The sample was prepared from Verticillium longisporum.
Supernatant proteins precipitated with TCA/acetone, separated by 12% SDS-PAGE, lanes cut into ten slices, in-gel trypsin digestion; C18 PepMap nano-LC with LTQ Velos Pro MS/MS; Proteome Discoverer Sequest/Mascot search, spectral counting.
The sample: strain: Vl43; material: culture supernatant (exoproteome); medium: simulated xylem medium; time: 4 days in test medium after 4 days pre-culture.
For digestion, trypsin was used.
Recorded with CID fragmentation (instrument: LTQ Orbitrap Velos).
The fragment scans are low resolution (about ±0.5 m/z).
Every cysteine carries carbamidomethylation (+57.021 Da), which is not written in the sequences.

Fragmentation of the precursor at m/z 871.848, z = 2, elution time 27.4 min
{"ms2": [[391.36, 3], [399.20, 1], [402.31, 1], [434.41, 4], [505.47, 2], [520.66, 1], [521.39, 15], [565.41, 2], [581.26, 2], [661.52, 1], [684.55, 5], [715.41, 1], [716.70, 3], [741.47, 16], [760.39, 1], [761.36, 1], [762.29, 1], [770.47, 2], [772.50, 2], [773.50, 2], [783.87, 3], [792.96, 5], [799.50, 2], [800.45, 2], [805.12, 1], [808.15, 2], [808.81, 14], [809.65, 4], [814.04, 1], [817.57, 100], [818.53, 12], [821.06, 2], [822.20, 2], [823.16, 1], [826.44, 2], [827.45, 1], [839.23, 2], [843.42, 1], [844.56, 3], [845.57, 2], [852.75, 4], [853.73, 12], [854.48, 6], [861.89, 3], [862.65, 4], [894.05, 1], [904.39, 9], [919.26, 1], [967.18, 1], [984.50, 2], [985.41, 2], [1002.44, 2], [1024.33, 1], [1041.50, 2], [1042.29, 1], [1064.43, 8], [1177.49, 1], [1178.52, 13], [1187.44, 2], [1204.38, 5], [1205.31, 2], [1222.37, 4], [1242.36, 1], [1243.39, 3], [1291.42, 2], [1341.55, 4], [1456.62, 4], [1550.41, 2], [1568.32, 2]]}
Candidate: GTQDYNCYGYSCVR, 99%
PTMs: only the fixed ones
Formula: C72H103N21O26S2
Bond coverage: 10 of 13
Residues whose order the peaks leave open: G1-T2, C12-R14
Fragment matches: 741.47 [y6], 521.39 [y4], 1178.52 [y9], 904.39 [y7], 1064.43 [y8], 684.55 [y5], 1204.38 [b10-H2O], 792.96 [y12 2+], 1222.37 [b10], 1456.62 [y11], 434.41 [y3], 1341.55 [y10], 783.87 [y12-H2O 2+], 985.41 [b8-NH3], 822.20 [b7-NH3], 839.23 [b7], 565.41 [b5], 1205.31 [b10-H2O iso1], 823.16 [b7-NH3 iso1]